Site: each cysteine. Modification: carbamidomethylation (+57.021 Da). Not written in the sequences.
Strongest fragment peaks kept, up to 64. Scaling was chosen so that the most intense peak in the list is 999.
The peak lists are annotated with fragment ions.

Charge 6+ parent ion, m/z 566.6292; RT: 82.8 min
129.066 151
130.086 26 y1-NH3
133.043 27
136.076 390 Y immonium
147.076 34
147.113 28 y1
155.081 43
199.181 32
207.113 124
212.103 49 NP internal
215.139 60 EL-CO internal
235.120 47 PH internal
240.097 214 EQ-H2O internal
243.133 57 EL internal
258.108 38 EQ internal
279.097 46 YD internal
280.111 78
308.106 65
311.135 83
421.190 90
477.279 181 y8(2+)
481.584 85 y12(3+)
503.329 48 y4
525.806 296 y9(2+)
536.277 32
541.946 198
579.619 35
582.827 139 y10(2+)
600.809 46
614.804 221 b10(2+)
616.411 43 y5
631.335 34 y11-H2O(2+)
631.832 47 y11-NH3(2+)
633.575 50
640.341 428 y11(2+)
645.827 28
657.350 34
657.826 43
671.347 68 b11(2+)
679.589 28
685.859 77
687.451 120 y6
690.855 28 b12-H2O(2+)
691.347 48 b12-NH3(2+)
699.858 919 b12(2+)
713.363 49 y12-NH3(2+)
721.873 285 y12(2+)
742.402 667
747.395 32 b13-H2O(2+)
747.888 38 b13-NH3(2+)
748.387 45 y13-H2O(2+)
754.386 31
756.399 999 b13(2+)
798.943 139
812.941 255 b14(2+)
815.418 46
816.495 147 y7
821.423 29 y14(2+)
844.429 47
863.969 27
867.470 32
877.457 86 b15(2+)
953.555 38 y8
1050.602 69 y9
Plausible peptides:
1. SRLNQSQREELGLIEQAYDNPHEALSRIK	high
PTMs: none; Elemental formula: C144H236N46O49; Mass error: -2.2 ppm; Matched intensity: 71%; Order taken from the database: S1-E10, Q16-A17, S26-I28

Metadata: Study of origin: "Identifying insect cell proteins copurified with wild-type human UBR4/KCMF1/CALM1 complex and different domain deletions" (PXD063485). The sample derives from Trichoplusia ni. The sample: strain: High Five cells; material: purified recombinant human UBR4/KCMF1/CALM1 complex with copurified insect proteins; extract: HisTrap affinity and size-exclusion purification. The enzyme used for digestion was trypsin. The instrument in this experiment was Orbitrap Exploris 480; ions were fragmented by HCD.